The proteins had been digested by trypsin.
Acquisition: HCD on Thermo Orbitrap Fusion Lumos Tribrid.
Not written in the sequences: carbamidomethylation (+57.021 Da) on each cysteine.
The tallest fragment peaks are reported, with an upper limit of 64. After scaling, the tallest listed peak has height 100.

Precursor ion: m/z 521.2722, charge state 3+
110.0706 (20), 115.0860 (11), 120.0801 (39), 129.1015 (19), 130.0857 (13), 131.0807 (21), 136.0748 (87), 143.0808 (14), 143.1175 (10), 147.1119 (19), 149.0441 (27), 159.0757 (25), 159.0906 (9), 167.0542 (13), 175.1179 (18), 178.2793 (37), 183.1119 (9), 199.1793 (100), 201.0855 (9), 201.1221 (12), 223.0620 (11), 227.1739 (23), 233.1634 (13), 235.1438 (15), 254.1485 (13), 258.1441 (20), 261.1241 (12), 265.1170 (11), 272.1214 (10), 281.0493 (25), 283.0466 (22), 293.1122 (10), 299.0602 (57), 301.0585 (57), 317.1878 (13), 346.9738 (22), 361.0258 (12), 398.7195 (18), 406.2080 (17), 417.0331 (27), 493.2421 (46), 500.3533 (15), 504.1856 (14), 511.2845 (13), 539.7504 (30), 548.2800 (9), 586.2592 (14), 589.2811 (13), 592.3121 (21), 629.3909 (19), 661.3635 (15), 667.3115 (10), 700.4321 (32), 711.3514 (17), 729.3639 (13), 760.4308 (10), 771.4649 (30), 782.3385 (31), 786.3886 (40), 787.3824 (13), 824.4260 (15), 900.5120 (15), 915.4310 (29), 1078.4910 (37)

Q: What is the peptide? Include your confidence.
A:
#1 LLSAVYEGHVSCVK | firm, 99%

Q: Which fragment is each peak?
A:
199.1793: a2
136.0748: Y immonium
493.2421: y4
786.3886: y7
1078.4910: y9
539.7504: y9^2+
915.4310: y8
227.1739: b2
592.3121: y5
110.0706: H immonium
258.1441: internal-SAV
129.1015: y1-18
147.1119: y1
711.3514: y6-18
406.2080: y3
589.2811: y10^2+
729.3639: y6
130.0857: y1-17

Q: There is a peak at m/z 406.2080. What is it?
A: m/z 406.2080: y3, the last 3 residues (CVK), charge 1+.

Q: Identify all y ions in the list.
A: y1, y3, y4, y5, y6, y7, y8, y9 and y10.

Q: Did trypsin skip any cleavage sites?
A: None were missed.